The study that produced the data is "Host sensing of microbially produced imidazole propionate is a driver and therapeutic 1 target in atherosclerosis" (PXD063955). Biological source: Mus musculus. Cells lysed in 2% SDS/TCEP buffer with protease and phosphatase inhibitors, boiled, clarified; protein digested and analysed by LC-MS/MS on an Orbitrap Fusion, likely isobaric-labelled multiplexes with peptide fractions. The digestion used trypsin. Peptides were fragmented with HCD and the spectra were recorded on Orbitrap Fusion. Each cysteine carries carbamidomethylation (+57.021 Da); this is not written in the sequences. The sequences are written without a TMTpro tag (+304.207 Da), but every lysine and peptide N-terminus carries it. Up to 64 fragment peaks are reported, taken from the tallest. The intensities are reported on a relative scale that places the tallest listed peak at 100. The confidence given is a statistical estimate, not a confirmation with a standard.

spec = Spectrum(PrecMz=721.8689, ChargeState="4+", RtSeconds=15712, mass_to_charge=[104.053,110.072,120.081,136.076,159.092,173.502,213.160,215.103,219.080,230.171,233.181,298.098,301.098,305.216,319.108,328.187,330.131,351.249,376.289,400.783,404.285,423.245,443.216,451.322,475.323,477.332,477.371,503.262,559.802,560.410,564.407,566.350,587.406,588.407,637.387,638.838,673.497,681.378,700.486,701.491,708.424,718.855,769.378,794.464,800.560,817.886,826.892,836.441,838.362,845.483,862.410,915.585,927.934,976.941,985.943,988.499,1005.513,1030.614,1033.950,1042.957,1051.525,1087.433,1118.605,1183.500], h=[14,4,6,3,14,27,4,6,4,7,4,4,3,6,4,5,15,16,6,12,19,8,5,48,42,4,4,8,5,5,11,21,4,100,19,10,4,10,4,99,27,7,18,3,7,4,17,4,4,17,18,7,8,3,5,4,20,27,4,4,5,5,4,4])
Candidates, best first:
#1 VAILVDDMADTCGTICHAADK | 99%
Mods: only the fixed ones; Molecular formula: C109[13C]14H204N28[15N]4O40S3; Error: +1.4 ppm; Cleavages seen: 19 of 20
Fragment matches: y1 451.322; y2 566.350; y3 637.387; y4 708.424; y5 845.483; y5 2+ 423.245; y6 1005.513; y6 2+ 503.262; y7 1118.605; y7 2+ 559.802; y9 2+ 638.838; y10 2+ 718.855; y11 2+ 769.378; y12 2+ 826.892; y13 2+ 862.410; y14 2+ 927.934; y16 2+ 1042.957; b1 404.285; b2 475.323; b3 588.407; b4 701.491; b5 800.560; b6 915.585; b7 1030.614; y12-H2O 2+ 817.886; y15-NH3 2+ 976.941; y16-H2O 2+ 1033.950; a1 376.289; a3 560.410; a4 673.497; int. LV 213.160; int. VD 215.103; int. CH 298.098; int. TCG-H2O 301.098; int. TCG 319.108; int. LVD 328.187; int. VDD 330.131; int. LVDD 443.216; imm M 104.053; imm H 110.072; tag ion 305.216